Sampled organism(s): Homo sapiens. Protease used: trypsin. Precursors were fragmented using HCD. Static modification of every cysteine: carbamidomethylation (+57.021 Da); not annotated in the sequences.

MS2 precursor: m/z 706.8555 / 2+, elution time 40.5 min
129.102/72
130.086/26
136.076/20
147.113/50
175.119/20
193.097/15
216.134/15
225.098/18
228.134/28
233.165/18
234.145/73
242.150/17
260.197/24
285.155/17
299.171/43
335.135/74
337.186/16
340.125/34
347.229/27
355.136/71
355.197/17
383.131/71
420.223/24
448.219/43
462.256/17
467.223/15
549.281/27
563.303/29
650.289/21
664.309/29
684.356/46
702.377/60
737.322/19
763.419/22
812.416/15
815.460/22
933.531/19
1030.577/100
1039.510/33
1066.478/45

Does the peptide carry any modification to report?
Yes, the following: carbamylation on the N-terminus.

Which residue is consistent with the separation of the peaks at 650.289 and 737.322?
The gap is 87.033, which matches serine (S), residue mass 87.032.

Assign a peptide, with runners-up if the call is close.
[Carbamyl]-SDHPGISITDLSK
Estimated confidence: 99%

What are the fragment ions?
- 129.102: y1-H2O
- 130.086: y1-NH3
- 147.113: y1
- 216.134: y2-H2O
- 234.145: y2
- 347.229: y3
- 355.136: a3
- 355.197: int. PGIS
- 383.131: b3
- 462.256: y4
- 467.223: b9-H2O 2+
- 563.303: y5
- 650.289: b6
- 737.322: b7
- 763.419: y7
- 933.531: y9
- 1030.577: y10
- 1066.478: b10

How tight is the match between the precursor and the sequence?
Calculated m/z: 706.8544; error: +1.5 ppm.

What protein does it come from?
FACT complex subunit SSRP1 (SSRP1, Q08945), residues 567 to 579.